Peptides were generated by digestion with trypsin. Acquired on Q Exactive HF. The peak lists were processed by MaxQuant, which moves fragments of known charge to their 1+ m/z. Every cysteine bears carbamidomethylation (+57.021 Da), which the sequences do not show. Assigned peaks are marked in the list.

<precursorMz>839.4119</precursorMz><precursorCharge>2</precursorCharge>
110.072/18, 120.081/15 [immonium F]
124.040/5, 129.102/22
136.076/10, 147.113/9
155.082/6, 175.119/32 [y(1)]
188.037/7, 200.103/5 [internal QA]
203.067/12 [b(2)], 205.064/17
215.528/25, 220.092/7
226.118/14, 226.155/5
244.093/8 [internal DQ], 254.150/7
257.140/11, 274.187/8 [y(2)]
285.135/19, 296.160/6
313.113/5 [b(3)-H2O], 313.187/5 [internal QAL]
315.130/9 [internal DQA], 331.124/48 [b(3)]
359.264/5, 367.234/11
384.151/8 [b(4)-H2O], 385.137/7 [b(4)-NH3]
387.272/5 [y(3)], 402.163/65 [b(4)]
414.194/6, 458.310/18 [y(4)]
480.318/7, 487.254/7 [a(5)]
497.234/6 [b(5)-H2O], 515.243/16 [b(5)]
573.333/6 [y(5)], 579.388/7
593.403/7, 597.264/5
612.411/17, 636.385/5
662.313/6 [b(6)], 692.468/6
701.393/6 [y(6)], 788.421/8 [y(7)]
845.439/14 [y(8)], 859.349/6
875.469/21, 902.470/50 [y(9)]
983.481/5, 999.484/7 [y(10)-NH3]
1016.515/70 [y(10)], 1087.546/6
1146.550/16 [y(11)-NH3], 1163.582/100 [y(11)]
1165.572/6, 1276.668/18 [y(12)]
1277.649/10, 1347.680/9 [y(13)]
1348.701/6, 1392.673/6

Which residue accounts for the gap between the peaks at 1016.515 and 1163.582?
The match is phenylalanine (F): gap 147.067, residue mass 147.068.

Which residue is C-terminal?
R, arginine.

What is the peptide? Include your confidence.
SDQALFNGGSQDALVR
ID confidence: firm
Close rivals: nothing close

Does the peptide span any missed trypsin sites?
No missed cleavages.

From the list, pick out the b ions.
b2, b3, b4, b5 and b6.